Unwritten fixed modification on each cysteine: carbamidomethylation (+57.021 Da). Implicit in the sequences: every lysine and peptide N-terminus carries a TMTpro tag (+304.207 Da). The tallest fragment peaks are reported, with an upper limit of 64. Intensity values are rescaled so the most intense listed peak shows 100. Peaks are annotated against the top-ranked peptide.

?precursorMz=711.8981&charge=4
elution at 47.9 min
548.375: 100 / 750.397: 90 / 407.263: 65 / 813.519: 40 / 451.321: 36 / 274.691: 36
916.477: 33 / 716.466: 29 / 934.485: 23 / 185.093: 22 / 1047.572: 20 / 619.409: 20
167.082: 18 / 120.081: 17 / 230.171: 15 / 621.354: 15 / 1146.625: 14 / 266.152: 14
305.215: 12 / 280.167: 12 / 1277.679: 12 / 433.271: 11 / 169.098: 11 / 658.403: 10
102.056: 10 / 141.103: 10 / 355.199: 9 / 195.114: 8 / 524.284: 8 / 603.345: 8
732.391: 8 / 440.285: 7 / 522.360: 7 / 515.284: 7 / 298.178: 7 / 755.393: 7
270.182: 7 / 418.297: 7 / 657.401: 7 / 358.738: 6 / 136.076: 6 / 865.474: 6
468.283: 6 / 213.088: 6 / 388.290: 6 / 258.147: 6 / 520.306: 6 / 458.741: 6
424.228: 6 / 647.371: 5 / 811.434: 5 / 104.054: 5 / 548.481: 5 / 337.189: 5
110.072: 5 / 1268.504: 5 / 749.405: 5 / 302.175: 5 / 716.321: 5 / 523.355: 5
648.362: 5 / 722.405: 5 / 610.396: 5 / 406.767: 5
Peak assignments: 451.321 y1 +K | 548.375 y2 +P | 274.691 y2++ | 619.409 y3 +A | 716.466 y4 +P | 358.738 y4++ | 813.519 y5 +P | 407.263 y5++ | 433.271 b1 +Q | 520.306 b2 +S | 621.354 b3 +T | 750.397 b4 +E | 934.485 b6 +PS | 1047.572 b7 +I | 1146.625 b8 +V | 1277.679 b9 +M | 603.345 b3-H2O | 732.391 b4-H2O | 916.477 b6-H2O | 722.405 a4 | 141.103 PA-CO internal | 167.082 PS-H2O internal | 169.098 PA internal | 185.093 PS internal | 195.114 PP internal | 258.147 SIG internal | 266.152 PPA internal | 280.167 PSI-H2O internal | 298.178 PSI internal | 355.199 PSIG internal | 468.283 PSIGL internal | 102.056 E immonium | 104.054 M immonium | 305.215 cleaved tag
Hits:
* QSTEPSIVMPSIGLSAEPPAPK [99%]
Modifications: only the fixed ones | Monoisotopic mass: 2843.5600 Da | Error: +1.2 ppm | Species: Mus musculus

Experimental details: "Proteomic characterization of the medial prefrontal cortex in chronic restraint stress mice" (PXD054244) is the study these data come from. Material from Mus musculus was analysed. Sample conditions: material: medial prefrontal cortex. The digesting enzyme was trypsin. The instrument used was Orbitrap Fusion Lumos.